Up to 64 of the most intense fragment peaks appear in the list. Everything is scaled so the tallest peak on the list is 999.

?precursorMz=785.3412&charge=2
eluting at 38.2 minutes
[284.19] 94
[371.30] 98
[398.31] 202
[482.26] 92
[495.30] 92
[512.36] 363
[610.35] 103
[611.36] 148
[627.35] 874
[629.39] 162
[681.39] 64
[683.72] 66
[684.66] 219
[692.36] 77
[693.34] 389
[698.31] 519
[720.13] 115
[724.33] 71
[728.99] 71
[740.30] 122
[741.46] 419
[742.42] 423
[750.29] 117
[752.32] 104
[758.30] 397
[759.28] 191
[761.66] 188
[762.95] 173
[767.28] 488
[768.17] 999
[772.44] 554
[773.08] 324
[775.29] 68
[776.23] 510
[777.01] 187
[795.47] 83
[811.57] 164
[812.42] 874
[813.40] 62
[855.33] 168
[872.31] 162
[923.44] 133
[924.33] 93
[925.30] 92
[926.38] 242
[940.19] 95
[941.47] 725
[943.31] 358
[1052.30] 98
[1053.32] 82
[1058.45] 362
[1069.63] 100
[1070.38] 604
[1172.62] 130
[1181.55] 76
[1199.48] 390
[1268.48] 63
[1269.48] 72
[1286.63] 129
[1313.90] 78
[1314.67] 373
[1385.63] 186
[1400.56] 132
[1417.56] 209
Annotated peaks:
y5: 627.35
y7: 812.42
y8: 941.47
y9: 1070.38
y6: 698.31
parent-H2O²⁺: 776.23
b7: 758.30
y10: 1199.48
y12²⁺: 693.34
y11: 1314.67
y4: 512.36
b10: 1058.45
b9: 943.31
b9-NH3: 926.38
b13: 1417.56
y3: 398.31
b7 13C: 759.28
y12: 1385.63
b8-NH3: 855.33
b6: 629.39
b8: 872.31
b6-H2O: 611.36
y8-H2O: 923.44
b13-NH3: 1400.56
b11: 1172.62
b12: 1286.63
b7-H2O: 740.30
y5-NH3: 610.35
b4: 371.30
y2: 284.19
y8-H2O 13C: 924.33
b5-H2O: 482.26
y4-NH3: 495.30
y10-H2O: 1181.55
b12-NH3: 1269.48
y13²⁺: 728.99
y6-NH3: 681.39
b12-H2O: 1268.48
y7 13C: 813.40
Proposed sequence: LAADEEENADNNMK[Label:13C(6)] - 99%
Mods: a heavy SILAC label on K14
Theoretical neutral mass: 1568.6720 Da
Mass error: -2.6 ppm
Protein: Transferrin receptor protein 1 (Tfrc, Q62351)
Residues the ladder does not order: none

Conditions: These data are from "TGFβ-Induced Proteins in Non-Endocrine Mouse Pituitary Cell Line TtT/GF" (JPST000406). Organism of origin: Mus musculus. Protease used: trypsin. MS/MS acquired on LTQ Orbitrap. Fragment tolerance: 0.5 m/z.